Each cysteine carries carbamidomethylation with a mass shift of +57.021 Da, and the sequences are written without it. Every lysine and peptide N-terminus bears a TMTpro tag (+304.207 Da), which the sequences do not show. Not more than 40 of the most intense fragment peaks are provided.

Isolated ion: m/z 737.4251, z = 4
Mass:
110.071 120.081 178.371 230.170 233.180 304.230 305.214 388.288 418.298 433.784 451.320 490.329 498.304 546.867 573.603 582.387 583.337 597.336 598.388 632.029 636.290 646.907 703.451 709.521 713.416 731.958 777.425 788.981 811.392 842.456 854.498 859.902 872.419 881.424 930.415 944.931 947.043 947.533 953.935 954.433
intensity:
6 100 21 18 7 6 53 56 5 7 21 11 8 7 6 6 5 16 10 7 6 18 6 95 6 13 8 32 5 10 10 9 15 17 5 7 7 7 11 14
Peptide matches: {"LKLEAELGNMQGLVEDFK": "99%"}
Modified residues: only the fixed ones
Mass error: -0.2 ppm
Bonds covered: 13 of 17
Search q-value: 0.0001
Observed mass: 2945.671 Da
Explained peaks: imm. F (120.081); whole tag (305.214); b1 (418.298); y1 (451.320); b4++ (546.867); b5++ (582.387); y2 (598.388); b6++ (646.907); b7++ (703.451); y3 (713.416); b8++ (731.958); b9++ (788.981); y4 (842.456); b10++ (854.498); b12++ (947.043)

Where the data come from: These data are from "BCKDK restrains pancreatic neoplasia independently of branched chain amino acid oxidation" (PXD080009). The specimen is from Mus musculus. Experimental condition: material: pancreas tissue; extract: phosphopeptide enrichment (Fe-NTA). Protease: trypsin. Instrument: Orbitrap Fusion Lumos, HCD.